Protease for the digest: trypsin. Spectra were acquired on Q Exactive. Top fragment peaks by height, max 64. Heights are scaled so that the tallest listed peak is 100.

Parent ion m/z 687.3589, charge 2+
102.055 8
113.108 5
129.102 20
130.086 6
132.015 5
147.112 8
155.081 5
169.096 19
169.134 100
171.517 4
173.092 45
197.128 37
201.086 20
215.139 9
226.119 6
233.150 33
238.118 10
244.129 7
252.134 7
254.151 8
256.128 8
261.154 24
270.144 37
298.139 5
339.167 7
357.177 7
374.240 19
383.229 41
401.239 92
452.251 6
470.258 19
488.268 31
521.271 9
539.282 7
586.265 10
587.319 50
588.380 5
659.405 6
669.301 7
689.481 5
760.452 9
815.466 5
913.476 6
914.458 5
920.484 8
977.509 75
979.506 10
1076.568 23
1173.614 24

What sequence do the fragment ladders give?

The precursor, m/z 687.3589 with charge state 2+, has neutral mass 1372.703 Da.

In the y series, reading runs from the C-terminus and begins at water plus a proton (19.018):
y1 147.112: +128.094 = K
y2 261.154: +114.042 = N
y3 374.240: +113.086 = L/I
y5 588.380: +214.140 = a gap, perhaps L/I + T
y6 659.405: +71.025 = A
y7 760.452: +101.047 = T
y8 920.484: +160.032 = C(+57.02)
y9 977.509: +57.025 = G
y10 1076.568: +99.059 = V
y11 1173.614: +97.046 = P
Delta mass, final y ion to intact peptide (MH+): 200.10 = a gap, perhaps A + E, or L/I + S, or T + V

b ions in order from the N-terminus, measured from a proton (1.007):
b2 201.086: +200.079 = a gap, perhaps A + E
b3 298.139: +97.053 = P

Together the steps give (200.079 Da)PVGC[Carbamidomethyl]TA(214.140 Da)LNK, with each open stretch written as its mass. I and L are not distinguished.

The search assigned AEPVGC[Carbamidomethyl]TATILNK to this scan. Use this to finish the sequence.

200.079 = AE (calculated 200.080)
214.140 = TI (calculated 214.132)
The whole peptide comes to 1372.702 Da, against 1372.703 measured.

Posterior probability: 0.99
Identified fragments: 102.055 imm E | 129.102 y1-H2O | 130.086 y1-NH3 | 147.112 y1 | 169.134 internal PV-CO | 173.092 a2 | 197.128 internal PV | 201.086 b2 | 215.139 internal TI | 244.129 y2-NH3 | 254.151 internal PVG | 261.154 y2 | 270.144 a3 | 298.139 b3 | 374.240 y3 | 586.265 internal PVGC[Carbamidomethyl]TA | 587.319 y11++ | 588.380 y5 | 659.405 y6 | 760.452 y7 | 920.484 y8 | 977.509 y9 | 1076.568 y10 | 1173.614 y11